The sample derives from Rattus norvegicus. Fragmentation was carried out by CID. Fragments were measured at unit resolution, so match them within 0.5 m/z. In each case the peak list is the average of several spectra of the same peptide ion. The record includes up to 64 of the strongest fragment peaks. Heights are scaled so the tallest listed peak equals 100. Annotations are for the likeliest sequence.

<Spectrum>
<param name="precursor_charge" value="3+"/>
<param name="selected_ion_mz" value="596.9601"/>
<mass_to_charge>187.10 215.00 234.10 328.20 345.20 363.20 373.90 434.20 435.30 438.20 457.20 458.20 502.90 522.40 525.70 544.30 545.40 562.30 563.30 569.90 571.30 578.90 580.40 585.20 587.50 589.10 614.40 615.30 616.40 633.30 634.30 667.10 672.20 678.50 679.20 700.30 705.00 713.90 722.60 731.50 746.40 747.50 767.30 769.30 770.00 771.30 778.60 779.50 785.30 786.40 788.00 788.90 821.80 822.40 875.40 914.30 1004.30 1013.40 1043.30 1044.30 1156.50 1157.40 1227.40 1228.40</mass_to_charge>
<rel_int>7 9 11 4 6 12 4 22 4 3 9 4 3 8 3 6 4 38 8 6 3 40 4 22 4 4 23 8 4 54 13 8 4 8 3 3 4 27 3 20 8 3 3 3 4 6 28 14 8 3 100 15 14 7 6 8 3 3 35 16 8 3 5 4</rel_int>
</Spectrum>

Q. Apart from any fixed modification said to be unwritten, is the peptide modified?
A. No modification to report.

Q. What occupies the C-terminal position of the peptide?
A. Arginine, i.e. R.

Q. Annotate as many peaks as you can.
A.
434.20 y3
562.30 y4
633.30 y5
875.40 y7
438.20 y7^2+
502.90 y8^2+
667.10 y11^2+
788.00 y13^2+
457.20 b4
785.30 b7
914.30 b8
1156.50 b10
578.90 b10^2+
614.40 b11^2+
678.50 b12^2+
544.30 y4-18
767.30 b7-18
569.90 b10-18^2+
435.30 y3 iso1
563.30 y4 iso1
634.30 y5 iso1
786.40 b7 iso1
1157.40 b10 iso1

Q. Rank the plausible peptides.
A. VNQDLQSELEAQCRR [0.98]

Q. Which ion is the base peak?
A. The ion at m/z 788.00 is y13^2+, corresponding to the last 13 residues (QDLQSELEAQCRR), charge 2+.